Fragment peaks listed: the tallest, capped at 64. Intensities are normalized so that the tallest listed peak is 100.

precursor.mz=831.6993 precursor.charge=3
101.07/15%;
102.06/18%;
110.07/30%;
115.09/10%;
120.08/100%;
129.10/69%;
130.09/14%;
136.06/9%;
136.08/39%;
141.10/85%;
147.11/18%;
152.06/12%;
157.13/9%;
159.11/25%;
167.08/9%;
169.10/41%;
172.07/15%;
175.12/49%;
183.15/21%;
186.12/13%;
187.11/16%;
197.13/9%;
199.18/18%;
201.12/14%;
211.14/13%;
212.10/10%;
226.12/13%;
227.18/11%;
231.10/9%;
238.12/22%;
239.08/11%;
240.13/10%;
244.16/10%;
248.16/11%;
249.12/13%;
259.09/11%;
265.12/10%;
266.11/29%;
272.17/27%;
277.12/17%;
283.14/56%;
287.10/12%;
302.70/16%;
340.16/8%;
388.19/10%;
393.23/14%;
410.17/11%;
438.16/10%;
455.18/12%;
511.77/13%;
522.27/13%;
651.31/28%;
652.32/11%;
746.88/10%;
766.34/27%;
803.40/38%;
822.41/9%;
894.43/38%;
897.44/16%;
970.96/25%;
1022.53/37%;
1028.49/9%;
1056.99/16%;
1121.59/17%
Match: S[Phospho]VNGDFEGDEELVKKDEEFAR (confidence 99%)
Chemical formula: C103H158N27O43P | Intensity explained: 47% | Source protein: Phosphatidylserine decarboxylase proenzyme 1, mitochondrial (PSD1, Q1K800) | Location: 262-282 | Organism: Neurospora crassa | Precursor neutral mass: 2492.076 Da | Order taken from the database: S1-N3, E7-D9, E10-L12, F19-A20
Assigned peaks:
ion	m/z
immonium E	102.06
immonium F	120.08
b2-H3PO4+	169.10
internal NG	172.07
y1+	175.12
internal EE-CO	231.10
a2+	239.08
internal FE-CO	249.12
internal EE	259.09
internal FE	277.12
b3-H3PO4+	283.14
internal NGD	287.10
b4-H3PO4+	340.16
y3+	393.23
b5-H3PO4+	455.18
y8++	511.77
y4+	522.27
y5+	651.31
y12++	746.88
y6+	766.34
y7+	894.43
y15++	897.44
y16++	970.96
y8+	1022.53
y17++	1028.49
y18++	1056.99
y9+	1121.59

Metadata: This one is from Neurospora crassa. Recorded for this sample: strain: FGSC 2489; genotype: wild type; medium: Vogel's salts, pre-grown on 2% sucrose; treatment: D-glucose; dose: 2 mM; time: 2 minute; extract: IMAC phosphopeptide enrichment. Enzyme: trypsin. The instrument was Q Exactive.